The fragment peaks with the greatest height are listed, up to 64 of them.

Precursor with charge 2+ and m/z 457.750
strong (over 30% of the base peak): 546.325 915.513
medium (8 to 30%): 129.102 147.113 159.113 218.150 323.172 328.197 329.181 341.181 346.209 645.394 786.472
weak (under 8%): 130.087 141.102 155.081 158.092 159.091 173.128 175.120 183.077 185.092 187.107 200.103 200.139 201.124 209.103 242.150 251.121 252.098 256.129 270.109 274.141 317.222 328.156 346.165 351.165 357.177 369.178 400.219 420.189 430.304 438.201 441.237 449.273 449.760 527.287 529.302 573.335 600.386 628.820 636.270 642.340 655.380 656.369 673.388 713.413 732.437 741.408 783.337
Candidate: (-17.03)-QASVSIQAK
Confidence: firm, 99%
Modifications: cyclisation to pyroglutamate on the N-terminus
Calculated monoisotopic mass: 913.4869 Da
Share of listed intensity explained: 65%
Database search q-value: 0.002
Precursor neutral mass: 913.485 Da
Residues whose order the peaks leave open: Q1-A2, S5-I6
Annotated peaks:
129.10  y1-H2O
130.09  y1-NH3
147.11  y1
155.08  a2
159.11  internal SV-CO
183.08  b2
187.11  internal SV
200.10  internal QA
200.14  y2-H2O
201.12  y2-NH3
218.15  y2
242.15  internal IQ
252.10  b3-H2O
256.13  internal SVS-H2O
270.11  b3
274.14  internal SVS
328.20  y3-H2O
329.18  y3-NH3
341.18  a4
346.21  y3
351.17  b4-H2O
369.18  b4
400.22  internal SIQA
438.20  b5-H2O
529.30  y5-NH3
546.33  y5
645.39  y6

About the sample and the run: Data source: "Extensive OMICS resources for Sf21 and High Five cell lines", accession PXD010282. Species in the dataset: Spodoptera frugiperda and Trichoplusia ni. The sample: strain: High Five; material: cells; extract: tryptic peptides, high pH reversed-phase prefractionated; method: MaxQuant Andromeda peak list, HCD FTMS. Digestion of the proteins employed trypsin. Charge deconvolution was applied to those fragments whose charge was readable.